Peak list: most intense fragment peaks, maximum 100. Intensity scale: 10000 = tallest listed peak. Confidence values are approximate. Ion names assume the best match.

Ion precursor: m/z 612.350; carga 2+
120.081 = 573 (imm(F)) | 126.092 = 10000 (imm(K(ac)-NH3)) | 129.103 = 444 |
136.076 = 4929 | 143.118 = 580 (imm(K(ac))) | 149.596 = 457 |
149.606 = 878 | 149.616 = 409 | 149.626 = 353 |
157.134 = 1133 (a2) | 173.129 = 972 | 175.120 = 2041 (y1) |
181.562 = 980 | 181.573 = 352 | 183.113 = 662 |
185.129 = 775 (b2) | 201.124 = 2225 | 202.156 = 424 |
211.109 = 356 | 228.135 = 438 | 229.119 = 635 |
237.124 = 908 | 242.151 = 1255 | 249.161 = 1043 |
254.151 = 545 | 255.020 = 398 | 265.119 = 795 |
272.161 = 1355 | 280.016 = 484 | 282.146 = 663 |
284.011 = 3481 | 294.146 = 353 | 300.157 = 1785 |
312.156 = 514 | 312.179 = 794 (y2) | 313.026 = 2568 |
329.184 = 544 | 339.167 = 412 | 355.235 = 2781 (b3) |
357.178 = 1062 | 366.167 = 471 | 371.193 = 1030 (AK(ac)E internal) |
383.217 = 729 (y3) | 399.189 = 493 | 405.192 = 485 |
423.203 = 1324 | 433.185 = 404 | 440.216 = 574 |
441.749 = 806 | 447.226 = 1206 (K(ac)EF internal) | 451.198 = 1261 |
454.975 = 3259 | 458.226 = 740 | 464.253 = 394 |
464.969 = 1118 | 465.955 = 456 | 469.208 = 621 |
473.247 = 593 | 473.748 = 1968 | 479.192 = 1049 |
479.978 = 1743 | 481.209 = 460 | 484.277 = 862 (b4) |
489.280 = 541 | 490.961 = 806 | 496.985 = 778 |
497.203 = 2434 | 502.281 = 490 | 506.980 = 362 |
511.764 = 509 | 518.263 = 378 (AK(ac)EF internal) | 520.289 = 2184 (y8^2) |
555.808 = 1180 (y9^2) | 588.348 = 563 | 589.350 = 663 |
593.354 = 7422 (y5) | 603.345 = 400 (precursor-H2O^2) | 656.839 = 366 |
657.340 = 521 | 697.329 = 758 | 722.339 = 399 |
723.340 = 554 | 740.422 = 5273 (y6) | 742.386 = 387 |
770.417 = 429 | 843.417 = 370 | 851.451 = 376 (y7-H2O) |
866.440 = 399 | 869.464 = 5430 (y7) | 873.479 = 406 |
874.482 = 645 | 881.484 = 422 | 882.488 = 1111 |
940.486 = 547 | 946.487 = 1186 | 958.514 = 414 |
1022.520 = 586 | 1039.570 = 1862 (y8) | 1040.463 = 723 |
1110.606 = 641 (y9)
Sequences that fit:
1) LAK(ac)EFPLAHR (prob. 99%)
Mods: acetylation on K3 | Chemical formula: C57H90N16O14 | Theoretical neutral mass: 1222.6822 Da | Bonds covered: 8 of 9 | Protein match: 5-aminolevulinate synthase, mitochondrial (HEM1, P09950) | Position in protein: 99-108 | Species: Saccharomyces cerevisiae | Order taken from the database: P6-L7

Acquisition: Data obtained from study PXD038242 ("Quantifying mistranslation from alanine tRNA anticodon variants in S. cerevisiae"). organism=Saccharomyces cerevisiae. Experimental condition: material: cells; medium: medium lacking leucine and uracil. Cleaved with trypsin. The peptide ions were fragmented by HCD; the mass spectrometer was Orbitrap Eclipse.